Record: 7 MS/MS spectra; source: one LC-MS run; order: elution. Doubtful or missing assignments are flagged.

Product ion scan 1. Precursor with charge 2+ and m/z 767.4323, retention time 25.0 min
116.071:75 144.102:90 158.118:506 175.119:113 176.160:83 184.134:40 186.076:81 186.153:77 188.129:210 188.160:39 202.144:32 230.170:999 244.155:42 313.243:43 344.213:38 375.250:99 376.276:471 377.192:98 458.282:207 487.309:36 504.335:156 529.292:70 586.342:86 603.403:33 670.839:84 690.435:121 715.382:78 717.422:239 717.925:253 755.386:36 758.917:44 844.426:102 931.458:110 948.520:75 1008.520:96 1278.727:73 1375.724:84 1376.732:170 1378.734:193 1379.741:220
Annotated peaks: 376.276: y1, 504.335: y2, 603.403: y3, 690.435: y4, 948.520: y6, 458.282: b1, 586.342: b2, 715.382: b3, 844.426: b4, 931.458: b5, 487.309: y2-17, 758.917: precursor-17^2, 230.170: intact tag
Candidate sequences: {"[TMT6plex]-K[Succinyl]QEESVQK[TMT6plex]": 0.90}
PTMs: a TMT 6/10/11-plex tag on the N-terminus, succinylation on K1 and a TMT 6/10/11-plex tag on K8; Theoretical neutral mass: 1532.8452 Da; Error: +3.2 ppm; Bonds covered: 7 of 7; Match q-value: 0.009; From protein: ATPase family AAA domain-containing protein 3A (Atad3a, Q925I1)

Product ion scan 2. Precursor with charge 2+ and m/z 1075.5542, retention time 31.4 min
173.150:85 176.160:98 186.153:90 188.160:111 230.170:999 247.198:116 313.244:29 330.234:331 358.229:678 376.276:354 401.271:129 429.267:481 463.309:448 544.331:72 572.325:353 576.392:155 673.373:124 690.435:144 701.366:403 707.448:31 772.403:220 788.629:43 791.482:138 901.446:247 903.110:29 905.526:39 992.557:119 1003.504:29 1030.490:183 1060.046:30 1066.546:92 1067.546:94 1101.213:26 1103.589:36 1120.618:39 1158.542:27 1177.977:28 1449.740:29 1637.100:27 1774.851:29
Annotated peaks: 376.276: y1, 463.309: y2, 576.392: y3, 690.435: y4, 791.482: y5, 905.526: y6, 992.557: y7, 1120.618: y8, 1449.740: y11, 358.229: b1, 429.267: b2, 572.325: b3, 701.366: b4, 772.403: b5, 901.446: b6, 1030.490: b7, 1158.542: b8, 1103.589: y8-17, 330.234: a1, 401.271: a2, 544.331: a3, 673.373: a4, 1066.546: precursor-18^2, 230.170: intact tag
Candidate sequences: {"[TMT6plex]-QAE[Methyl]EAEEQSNTNLSK[TMT6plex]": 0.90}
PTMs: a TMT 6/10/11-plex tag on the N-terminus, methylation on E3 and a TMT 6/10/11-plex tag on K15; Theoretical neutral mass: 2149.0905 Da; Error: +1.6 ppm; Bonds covered: 14 of 14; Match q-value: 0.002; From protein: Myosin-2 (Myh2, G3UW82)

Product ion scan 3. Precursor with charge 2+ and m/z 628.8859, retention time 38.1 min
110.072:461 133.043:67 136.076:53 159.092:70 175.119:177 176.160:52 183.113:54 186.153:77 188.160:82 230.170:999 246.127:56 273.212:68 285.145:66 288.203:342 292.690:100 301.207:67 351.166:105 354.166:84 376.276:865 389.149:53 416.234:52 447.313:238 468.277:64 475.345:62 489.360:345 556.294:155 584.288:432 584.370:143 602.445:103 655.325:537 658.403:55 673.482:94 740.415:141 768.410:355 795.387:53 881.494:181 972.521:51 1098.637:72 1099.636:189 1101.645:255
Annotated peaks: 376.276: y1, 489.360: y2, 602.445: y3, 673.482: y4, 301.207: b1, 416.234: b2, 584.288: b4, 655.325: b5, 768.410: b6, 881.494: b7, 273.212: a1, 556.294: a4, 740.415: a6, 230.170: intact tag
Candidate sequences: {"[TMT6plex]-ADGE[Dehydrated]AILK[TMT6plex]": 0.75, "[TMT6plex]-AD[Dehydrated]GEAILK[TMT6plex]": 0.10}
These differ only in where the modification sits.
From protein: Spermine synthase (Sms, P97355)

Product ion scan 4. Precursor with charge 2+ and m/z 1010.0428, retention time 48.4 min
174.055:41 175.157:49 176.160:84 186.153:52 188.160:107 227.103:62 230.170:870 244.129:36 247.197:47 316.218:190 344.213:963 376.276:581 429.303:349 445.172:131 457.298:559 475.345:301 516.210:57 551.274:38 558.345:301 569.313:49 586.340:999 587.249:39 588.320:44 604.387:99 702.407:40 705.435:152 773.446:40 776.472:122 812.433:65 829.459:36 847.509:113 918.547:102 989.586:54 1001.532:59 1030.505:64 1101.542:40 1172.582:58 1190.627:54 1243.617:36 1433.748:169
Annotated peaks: 376.276: y1, 475.345: y2, 604.387: y3, 705.435: y4, 776.472: y5, 847.509: y6, 918.547: y7, 989.586: y8, 1433.748: y11, 344.213: b1, 457.298: b2, 586.340: b3, 812.433: b5, 1030.505: b6, 1101.542: b7, 1172.582: b8, 1243.617: b9, 1190.627: y9-17, 569.313: b3-17, 316.218: a1, 429.303: a2, 558.345: a3, 1001.532: precursor-17^2, 227.103: int EP, 244.129: int AAT, 445.172: int PEW[Dioxidation], 516.210: int PEW[Dioxidation]A, 587.249: int PEW[Dioxidation]AA, 230.170: intact tag
Candidate sequences: {"[TMT6plex]-NLEPEW[Dioxidation]AAAATEVK[TMT6plex]": 0.90}
PTMs: a TMT 6/10/11-plex tag on the N-terminus, dioxidation on W6 and a TMT 6/10/11-plex tag on K14; Theoretical neutral mass: 2018.0726 Da; Error: -0.8 ppm; Bonds covered: 12 of 13; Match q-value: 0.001; From protein: Protein disulfide-isomerase A6 (Pdia6, Q922R8)

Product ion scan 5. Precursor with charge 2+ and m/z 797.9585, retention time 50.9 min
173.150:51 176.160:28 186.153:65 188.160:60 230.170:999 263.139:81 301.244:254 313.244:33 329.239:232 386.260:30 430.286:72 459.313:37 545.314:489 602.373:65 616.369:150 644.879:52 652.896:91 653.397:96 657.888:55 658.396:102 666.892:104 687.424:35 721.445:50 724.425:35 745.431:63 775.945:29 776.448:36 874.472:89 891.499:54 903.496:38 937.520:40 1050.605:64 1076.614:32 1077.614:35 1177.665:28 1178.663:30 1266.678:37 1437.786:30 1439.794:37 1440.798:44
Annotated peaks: 263.139: y2, 721.445: y4, 937.520: y6, 1050.605: y7, 1266.678: y9, 329.239: b1, 430.286: b2, 545.314: b3, 658.396: b4, 745.431: b5, 874.472: b6, 616.369: b7^2, 666.892: b8^2, 657.888: b8-18^2, 301.244: a1, 459.313: int K[TMT6plex]T, 687.424: int LSEK[TMT6plex], 230.170: intact tag
Candidate sequences: {"[TMT6plex]-VTDLSEK[TMT6plex]TPF": 0.99}
PTMs: a TMT 6/10/11-plex tag on the N-terminus and a TMT 6/10/11-plex tag on K7; Theoretical neutral mass: 1593.9020 Da; Error: +0.3 ppm; Bonds covered: 8 of 9; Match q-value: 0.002; From protein: Titin (Ttn, A2ASS6)

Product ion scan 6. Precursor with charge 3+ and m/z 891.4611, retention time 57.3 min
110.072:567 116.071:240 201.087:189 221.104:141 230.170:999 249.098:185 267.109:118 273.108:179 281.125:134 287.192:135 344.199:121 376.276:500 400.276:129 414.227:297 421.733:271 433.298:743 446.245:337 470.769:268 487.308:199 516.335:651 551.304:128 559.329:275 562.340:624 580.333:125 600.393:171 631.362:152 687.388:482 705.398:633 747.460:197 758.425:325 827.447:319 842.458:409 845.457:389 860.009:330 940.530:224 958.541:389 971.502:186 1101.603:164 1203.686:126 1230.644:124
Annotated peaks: 376.276: y1, 433.298: y2, 562.340: y3, 705.398: y4, 842.458: y5, 421.733: y5^2, 971.502: y6, 446.245: b2, 559.329: b3, 687.388: b4, 758.425: b5, 845.457: b6, 958.541: b7, 1101.603: b8, 1230.644: b9, 344.199: y4-18^2, 827.447: b6-18, 940.530: b7-18, 201.087: int EA, 249.098: int EH-18, 267.109: int EH, 273.108: int E[Methyl]E, 281.125: int HE[Methyl], 110.072: immonium H, 230.170: intact tag
Candidate sequences: {"[TMT6plex]-SELQASLE[Methyl]EAEASLEHE[Methyl]EGK[TMT6plex]": 0.90}
PTMs: a TMT 6/10/11-plex tag on the N-terminus, methylation on E8, methylation on E17 and a TMT 6/10/11-plex tag on K20; Theoretical neutral mass: 2671.3594 Da; Error: +0.8 ppm; Bonds covered: 14 of 19; From protein: Myosin-4 (Myh4, Q5SX39)

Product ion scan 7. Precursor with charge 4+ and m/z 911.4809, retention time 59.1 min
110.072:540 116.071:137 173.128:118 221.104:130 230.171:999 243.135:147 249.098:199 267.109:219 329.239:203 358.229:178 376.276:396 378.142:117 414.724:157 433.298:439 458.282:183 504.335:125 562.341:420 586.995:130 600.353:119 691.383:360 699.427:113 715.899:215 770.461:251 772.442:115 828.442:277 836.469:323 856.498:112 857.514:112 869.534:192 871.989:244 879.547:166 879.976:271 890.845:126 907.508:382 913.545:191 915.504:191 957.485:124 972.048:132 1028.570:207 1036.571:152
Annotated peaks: no ion series assigned
Candidate sequences: unknown

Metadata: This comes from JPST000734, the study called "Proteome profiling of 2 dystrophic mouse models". Source organism: Mus musculus. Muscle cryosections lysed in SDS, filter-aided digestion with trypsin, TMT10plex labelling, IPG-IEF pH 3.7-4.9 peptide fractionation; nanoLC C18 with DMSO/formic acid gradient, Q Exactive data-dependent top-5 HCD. Sample details: strain: C57BL/6 background; material: tibialis anterior muscle; health: mixed: healthy and Duchenne muscular dystrophy models; time: 16 weeks of age; multiplexed genotypes: wild type, mdx, mdx52 (3 mice each); fraction: IEF fraction 35. Digestion: trypsin. For these measurements the instrument was Q Exactive and fragmentation was done by HCD.